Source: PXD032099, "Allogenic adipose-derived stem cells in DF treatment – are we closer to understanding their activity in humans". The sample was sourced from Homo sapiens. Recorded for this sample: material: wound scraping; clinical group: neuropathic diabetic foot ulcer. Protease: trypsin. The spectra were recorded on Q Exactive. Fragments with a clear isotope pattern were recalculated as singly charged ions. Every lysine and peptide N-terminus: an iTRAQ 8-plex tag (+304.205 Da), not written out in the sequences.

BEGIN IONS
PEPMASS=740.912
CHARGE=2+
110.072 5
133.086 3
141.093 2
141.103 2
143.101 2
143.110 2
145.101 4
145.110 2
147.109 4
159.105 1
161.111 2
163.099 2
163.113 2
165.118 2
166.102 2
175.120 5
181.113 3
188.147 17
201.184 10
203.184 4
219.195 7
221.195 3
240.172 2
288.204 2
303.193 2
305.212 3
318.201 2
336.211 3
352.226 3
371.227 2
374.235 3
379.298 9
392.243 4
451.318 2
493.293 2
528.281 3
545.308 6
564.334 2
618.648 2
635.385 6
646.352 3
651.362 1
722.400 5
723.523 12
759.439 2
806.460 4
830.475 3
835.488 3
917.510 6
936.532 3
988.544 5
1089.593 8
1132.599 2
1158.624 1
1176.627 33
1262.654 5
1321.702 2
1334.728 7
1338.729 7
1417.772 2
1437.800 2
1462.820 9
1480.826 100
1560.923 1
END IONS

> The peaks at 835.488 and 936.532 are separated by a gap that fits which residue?
The interval measures 101.044 and matches threonine (T), residue mass 101.048.

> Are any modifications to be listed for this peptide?
No, none.

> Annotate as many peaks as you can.
175.120 [y1+], 545.308 [y5+], 646.352 [y6+], 759.439 [y7+], 830.475 [y8+], 917.510 [y9+], 988.544 [y10+], 1089.593 [y11+], 392.243 [b1+], 493.293 [b2+], 564.334 [b3+], 651.362 [b4+], 722.400 [b5+], 835.488 [b6+], 936.532 [b7+], 528.281 [y5-NH3+], 1480.826 [p+], 305.212 [cleaved tag]

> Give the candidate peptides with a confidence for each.
STASAITPSVSR, confident

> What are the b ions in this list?
b1, b2, b3, b4, b5, b6 and b7.

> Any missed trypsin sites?
There are none.